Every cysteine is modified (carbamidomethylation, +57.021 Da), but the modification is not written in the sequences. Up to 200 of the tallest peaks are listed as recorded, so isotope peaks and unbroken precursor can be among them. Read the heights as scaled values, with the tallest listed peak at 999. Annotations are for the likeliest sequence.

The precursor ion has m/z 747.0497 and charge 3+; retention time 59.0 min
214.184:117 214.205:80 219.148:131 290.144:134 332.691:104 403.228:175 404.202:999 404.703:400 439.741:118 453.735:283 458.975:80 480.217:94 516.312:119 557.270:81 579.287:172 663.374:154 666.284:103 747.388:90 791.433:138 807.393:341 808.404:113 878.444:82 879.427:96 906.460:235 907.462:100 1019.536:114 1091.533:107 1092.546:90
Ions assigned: b4++ at 290.144; y3 at 403.228; b6++ at 404.202; b6++ 13C at 404.703; y4 at 516.312; b4 at 579.287; b6 at 807.393; b6 13C at 808.404; y9-NH3 at 1091.533; y9-NH3 13C at 1092.546
Peptide call: YTWKEVNLPVSVM[+15.9949]CIDIR
Assignment confidence: 60%

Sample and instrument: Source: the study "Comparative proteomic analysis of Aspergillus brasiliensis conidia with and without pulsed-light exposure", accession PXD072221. Taxon: Aspergillus brasiliensis CBS 101740. The sample: strain: CBS 101740; material: conidia; treatment: untreated control; dose: 0 J/cm2. Enzymatic digestion was performed using trypsin. Instrument for these spectra: Q Exactive HF.